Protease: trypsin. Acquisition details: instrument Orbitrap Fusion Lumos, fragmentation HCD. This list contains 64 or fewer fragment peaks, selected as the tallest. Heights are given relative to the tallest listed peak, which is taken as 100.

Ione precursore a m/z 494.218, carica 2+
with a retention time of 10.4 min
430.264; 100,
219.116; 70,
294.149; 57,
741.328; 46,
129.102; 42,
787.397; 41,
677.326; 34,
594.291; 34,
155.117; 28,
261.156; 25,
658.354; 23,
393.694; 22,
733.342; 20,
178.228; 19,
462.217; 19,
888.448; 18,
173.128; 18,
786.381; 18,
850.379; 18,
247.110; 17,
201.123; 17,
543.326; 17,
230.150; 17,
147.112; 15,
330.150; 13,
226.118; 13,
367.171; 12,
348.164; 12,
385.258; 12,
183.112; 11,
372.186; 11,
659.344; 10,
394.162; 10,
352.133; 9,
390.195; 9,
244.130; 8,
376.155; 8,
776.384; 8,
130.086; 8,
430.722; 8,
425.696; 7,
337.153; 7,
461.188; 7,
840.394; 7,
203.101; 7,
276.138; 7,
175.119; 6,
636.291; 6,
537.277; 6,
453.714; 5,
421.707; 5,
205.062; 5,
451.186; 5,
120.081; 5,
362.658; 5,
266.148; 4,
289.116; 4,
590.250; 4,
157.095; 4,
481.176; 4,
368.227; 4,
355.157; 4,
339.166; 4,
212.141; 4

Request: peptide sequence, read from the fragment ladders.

In neutral form, the 2+ precursor at m/z 494.218 has a mass of 986.421 Da.

y ions in order from the C-terminus, measured from water plus a proton (19.018):
y1 147.112: +128.094 = K
y2 261.156: +114.044 = N
y3 390.195: +129.039 = E
y4 537.277: +147.082 = F
y5 594.291: +57.014 = G
y6 741.328: +147.037 = M(+15.99)
y7 840.394: +99.066 = V
Remaining mass between the last y ion and MH+: 147.03 = M(+15.99)

The spectrum is assigned to M[+15.9949]VM[+15.9949]GFENK, calculated mass 986.420 Da.

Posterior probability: 0.99
Fragment ions:
- 219.116: a(2)
- 741.328: y(6)
- 129.102: y(1)-18
- 677.326: y(6)-64
- 594.291: y(5)
- 261.156: y(2)
- 462.217: p-64^2
- 247.110: b(2)
- 147.112: y(1)
- 330.150: b(3)-64
- 183.112: b(2)-64
- 372.186: y(3)-18
- 352.133: internal M[+15.9949]GF
- 390.195: y(3)
- 244.130: y(2)-17
- 130.086: y(1)-17
- 840.394: y(7)
- 537.277: y(4)
- 120.081: immonium F
- 362.658: y(6)-17^2
- 481.176: internal M[+15.9949]GFE